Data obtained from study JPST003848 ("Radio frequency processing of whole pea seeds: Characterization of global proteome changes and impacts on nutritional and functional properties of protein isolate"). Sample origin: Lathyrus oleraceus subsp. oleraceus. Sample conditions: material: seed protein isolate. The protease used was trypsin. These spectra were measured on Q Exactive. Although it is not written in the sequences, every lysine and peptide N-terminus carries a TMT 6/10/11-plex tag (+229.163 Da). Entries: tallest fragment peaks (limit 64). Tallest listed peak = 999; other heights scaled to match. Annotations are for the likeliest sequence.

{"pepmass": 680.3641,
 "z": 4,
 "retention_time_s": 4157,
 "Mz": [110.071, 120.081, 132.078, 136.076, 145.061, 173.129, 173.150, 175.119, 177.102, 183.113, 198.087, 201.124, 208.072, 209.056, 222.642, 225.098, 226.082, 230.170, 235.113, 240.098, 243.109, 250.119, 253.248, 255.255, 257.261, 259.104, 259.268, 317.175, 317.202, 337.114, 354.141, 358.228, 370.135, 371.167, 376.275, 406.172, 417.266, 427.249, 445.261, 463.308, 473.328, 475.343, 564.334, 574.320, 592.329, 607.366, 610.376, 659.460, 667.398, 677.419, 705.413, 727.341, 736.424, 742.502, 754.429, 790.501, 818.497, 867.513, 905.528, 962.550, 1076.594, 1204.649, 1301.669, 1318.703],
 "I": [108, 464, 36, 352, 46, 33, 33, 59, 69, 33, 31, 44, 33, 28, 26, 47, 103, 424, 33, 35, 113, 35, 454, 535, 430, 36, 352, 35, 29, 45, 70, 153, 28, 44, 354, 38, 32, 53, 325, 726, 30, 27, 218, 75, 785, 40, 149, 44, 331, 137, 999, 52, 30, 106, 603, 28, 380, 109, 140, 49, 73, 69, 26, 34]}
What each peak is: 376.275 -> y1, 463.308 -> y2, 610.376 -> y3, 667.398 -> y4, 754.429 -> y5, 867.513 -> y6, 358.228 -> b1, 445.261 -> b2, 592.329 -> b3, 705.413 -> b4, 818.497 -> b5, 905.528 -> b6, 962.550 -> b7, 1076.594 -> b8, 1204.649 -> b9, 1318.703 -> b10, 736.424 -> y5-18, 427.249 -> b2-18, 574.320 -> b3-18, 1301.669 -> b10-17, 417.266 -> a2, 564.334 -> a3, 677.419 -> a4, 790.501 -> a5, 145.061 -> int(SG), 173.129 -> int(LS-28), 183.113 -> int(LS-18), 201.124 -> int(LS), 243.109 -> int(NQ), 259.104 -> int(SGN), 371.167 -> int(QNQ), 406.172 -> int(QNY), 120.081 -> imm(F), 136.076 -> imm(Y), 230.170 -> tag ion
What it could be:
- QSFLLSGNQNQQNYLSGFSK | very strong, 99%
PTMs: only the fixed ones
Error: +3.5 ppm
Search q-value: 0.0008
Neutral mass: 2717.427 Da